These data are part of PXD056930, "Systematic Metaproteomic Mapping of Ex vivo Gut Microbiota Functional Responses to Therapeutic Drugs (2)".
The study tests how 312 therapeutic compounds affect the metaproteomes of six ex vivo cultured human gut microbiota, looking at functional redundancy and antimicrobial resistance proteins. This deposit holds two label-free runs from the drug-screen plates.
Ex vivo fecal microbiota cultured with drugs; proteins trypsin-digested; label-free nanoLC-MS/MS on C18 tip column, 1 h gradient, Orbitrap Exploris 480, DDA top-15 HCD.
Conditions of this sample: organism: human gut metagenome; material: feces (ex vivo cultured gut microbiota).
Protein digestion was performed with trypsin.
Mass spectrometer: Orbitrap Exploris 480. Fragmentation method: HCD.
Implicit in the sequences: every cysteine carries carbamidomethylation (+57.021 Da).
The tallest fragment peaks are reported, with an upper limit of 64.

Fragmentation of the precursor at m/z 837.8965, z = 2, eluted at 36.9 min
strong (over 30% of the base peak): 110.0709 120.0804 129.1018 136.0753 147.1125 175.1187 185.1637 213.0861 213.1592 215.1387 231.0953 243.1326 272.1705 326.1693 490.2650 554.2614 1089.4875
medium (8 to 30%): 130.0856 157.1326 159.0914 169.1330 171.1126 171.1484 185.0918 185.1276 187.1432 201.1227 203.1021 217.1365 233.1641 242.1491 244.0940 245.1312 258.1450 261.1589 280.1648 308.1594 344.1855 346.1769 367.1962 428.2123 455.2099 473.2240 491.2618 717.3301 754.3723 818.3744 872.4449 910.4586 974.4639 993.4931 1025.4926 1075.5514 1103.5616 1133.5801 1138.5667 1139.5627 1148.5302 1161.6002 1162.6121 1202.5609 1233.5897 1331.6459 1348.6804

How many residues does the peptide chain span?
Peptide length = 14 residues.

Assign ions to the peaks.
y1+ = 147.11, y4+ = 554.26, y5+ = 717.33, y6+ = 818.37, y8+ = 974.46, y9+ = 1089.49, y10+ = 1202.56, b2+ = 231.10, b3+ = 344.19, b4+ = 473.22, y1-H2O+ = 129.10, y1-NH3+ = 130.09, y4-CH4SO+ = 490.27, y6-CH4SO+ = 754.37, y9-CH4SO+ = 1025.49, b2-H2O+ = 213.09, b3-H2O+ = 326.17, b4-H2O+ = 455.21, a2+ = 203.10, internal GVT = 258.15, Imm-Y = 136.08

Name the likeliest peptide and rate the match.
#1 ETIEIDGVTYPM[Oxidation]YK (prob. 99%)

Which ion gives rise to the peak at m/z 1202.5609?
m/z 1202.5609 represents y10+, namely the last 10 residues (IDGVTYPMYK), charge 1+.

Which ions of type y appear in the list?
y1, y4, y5, y6, y8, y9 and y10.

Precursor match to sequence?
The computed m/z is 837.9002; the error is therefore -4.4 ppm.

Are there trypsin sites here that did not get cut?
No, none.